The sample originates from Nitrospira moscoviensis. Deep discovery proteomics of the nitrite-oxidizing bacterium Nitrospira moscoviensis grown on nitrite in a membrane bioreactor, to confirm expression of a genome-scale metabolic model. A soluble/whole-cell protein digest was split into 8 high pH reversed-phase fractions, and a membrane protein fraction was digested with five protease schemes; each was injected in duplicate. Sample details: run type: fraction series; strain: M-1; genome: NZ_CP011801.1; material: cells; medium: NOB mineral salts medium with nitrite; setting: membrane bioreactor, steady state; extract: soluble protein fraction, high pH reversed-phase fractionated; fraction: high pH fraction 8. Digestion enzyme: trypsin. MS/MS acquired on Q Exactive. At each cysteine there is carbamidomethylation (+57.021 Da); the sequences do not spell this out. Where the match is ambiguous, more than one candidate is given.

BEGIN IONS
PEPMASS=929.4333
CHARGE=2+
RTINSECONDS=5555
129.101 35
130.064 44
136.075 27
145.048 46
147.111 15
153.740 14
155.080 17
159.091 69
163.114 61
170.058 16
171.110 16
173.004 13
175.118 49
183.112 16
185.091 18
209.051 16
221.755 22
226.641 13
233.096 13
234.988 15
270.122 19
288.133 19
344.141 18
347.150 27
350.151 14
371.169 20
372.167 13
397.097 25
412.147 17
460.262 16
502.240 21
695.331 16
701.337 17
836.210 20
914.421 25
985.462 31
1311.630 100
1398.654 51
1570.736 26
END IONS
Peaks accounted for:
| m/z | ion |
|---|---|
| 136.075 | immonium Y |
| 159.091 | immonium W |
| 175.118 | y1 |
| 185.091 | SP internal |
| 270.122 | b2-H2O |
| 288.133 | b2 |
| 350.151 | WY internal |
| 371.169 | b3-H2O |
| 914.421 | y6 |
| 985.462 | y7 |
| 1311.630 | y10 |
| 1398.654 | y11 |
| 1570.736 | y13 |
Best candidate: WTTASPTQAGWYWFR - fairly confident, 90%
Modified residues: none | Formula: C90H116N22O22 | Monoisotopic mass: 1856.8635 Da | Precursor error: -6.1 ppm | Intensity explained: 46% | Bonds covered: 6 of 14 | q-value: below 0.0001 | Protein's organism: Nitrospira moscoviensis | Residues the ladder does not order: W1-T2, T3-A4, P6-Q8, G10-F14